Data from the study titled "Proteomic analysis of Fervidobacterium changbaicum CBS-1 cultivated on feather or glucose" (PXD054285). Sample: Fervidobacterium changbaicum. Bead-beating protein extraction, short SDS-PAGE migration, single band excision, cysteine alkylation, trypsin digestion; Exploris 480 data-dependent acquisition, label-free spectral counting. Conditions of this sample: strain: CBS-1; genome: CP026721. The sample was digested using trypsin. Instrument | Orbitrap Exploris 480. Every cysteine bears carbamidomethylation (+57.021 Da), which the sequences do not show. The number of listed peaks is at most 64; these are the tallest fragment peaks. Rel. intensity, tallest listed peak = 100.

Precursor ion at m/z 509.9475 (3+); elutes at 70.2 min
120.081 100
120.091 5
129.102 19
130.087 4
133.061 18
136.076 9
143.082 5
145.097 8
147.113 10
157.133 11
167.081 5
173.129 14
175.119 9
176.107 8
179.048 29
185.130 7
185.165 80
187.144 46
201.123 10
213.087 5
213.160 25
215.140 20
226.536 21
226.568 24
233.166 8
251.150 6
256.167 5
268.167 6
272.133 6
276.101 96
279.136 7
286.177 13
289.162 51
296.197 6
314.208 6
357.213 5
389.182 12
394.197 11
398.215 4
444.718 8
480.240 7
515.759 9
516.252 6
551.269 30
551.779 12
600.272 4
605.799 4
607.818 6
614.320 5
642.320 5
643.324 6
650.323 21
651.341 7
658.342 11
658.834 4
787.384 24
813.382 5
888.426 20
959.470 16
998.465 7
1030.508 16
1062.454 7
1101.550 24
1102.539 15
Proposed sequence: LVTLAAATHVFDNR
Reliability: very high, 99%
Theoretical neutral mass: 1526.8205 Da; Matched intensity: 59%; Bonds covered: 10 of 13; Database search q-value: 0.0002; Source protein: Esterase (CBS1_03445, A0ABX5QR09); Protein's organism: Fervidobacterium changbaicum
Fragment assignments:
120.081 100 imm F
120.091 5 n/a
129.102 19 n/a
130.087 4 n/a
133.061 18 n/a
136.076 9 n/a
143.082 5 int. AA
145.097 8 n/a
147.113 10 n/a
157.133 11 int. LA-CO
167.081 5 n/a
173.129 14 int. VT-CO
175.119 9 y1+
176.107 8 n/a
179.048 29 n/a
185.130 7 int. LA
185.165 80 a2+
187.144 46 int. TL-CO
201.123 10 int. VT
213.087 5 n/a
213.160 25 b2+
215.140 20 int. TL
226.536 21 n/a
226.568 24 n/a
233.166 8 n/a
251.150 6 n/a
256.167 5 int. LAA
268.167 6 int. TLA-H2O
272.133 6 y2-NH3+
276.101 96 n/a
279.136 7 n/a
286.177 13 int. TLA
289.162 51 y2+
296.197 6 b3-H2O+
314.208 6 b3+
357.213 5 int. TLAA
389.182 12 n/a
394.197 11 y6++
398.215 4 n/a
444.718 8 y7++
480.240 7 y8++
515.759 9 y9++
516.252 6 n/a
551.269 30 n/a
551.779 12 n/a
600.272 4 n/a
605.799 4 n/a
607.818 6 y11++
614.320 5 n/a
642.320 5 n/a
643.324 6 n/a
650.323 21 y5+
651.341 7 n/a
658.342 11 y12++
658.834 4 n/a
787.384 24 y6+
813.382 5 n/a
888.426 20 y7+
959.470 16 y8+
998.465 7 n/a
1030.508 16 y9+
1062.454 7 n/a
1101.550 24 y10+
1102.539 15 n/a